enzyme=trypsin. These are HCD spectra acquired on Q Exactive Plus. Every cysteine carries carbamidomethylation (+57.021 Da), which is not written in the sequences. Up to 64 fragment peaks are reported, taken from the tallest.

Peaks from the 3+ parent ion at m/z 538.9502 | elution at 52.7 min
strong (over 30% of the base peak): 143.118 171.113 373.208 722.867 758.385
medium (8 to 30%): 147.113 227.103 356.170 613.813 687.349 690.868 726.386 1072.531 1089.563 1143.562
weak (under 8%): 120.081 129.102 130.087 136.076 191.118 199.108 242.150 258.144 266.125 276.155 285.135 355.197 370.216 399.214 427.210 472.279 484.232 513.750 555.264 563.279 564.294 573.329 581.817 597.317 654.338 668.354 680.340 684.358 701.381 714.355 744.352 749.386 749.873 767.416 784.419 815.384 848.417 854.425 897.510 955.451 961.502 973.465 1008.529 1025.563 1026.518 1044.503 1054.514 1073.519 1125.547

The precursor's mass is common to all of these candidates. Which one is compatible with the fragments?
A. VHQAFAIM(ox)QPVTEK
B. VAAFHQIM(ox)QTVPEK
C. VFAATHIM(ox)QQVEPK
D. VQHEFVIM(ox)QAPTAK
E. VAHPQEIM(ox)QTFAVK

VAAFHQIM(ox)QTVPEK, choice B.

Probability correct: 99%
Fragment annotation: 373.21 [y3], 143.12 [a2], 171.11 [b2], 758.39 [y13++], 722.87 [y12++], 613.81 [y10++], 147.11 [y1], 726.39 [y13-CH4SO++], 227.10 [internal PE], 690.87 [y12-CH4SO++], 1072.53 [y9-NH3], 687.35 [y11++], 1143.56 [b10], 1089.56 [y9], 356.17 [internal AFH], 848.42 [y7], 129.10 [y1-H2O], 484.23 [internal AFHQ], 472.28 [y4], 1125.55 [b10-H2O], 581.82 [y10-CH4SO++], 961.50 [y8], 573.33 [y5], 701.38 [y6], 714.36 [y12-NH3++], 120.08 [immonium F], 130.09 [y1-NH3], 258.14 [y2-H2O], 784.42 [y7-CH4SO], 355.20 [y3-H2O], 276.16 [y2], 749.87 [y13-NH3++], 285.14 [internal FH], 199.11 [internal PE-CO], 654.34 [b6], 684.36 [y6-NH3], 563.28 [b10-H2O++], 266.13 [internal HQ], 427.21 [internal AAFH], 767.42 [b7], 1025.56 [y9-CH4SO], 897.51 [y8-CH4SO], 242.15 [b3], 749.39 [y13-H2O++]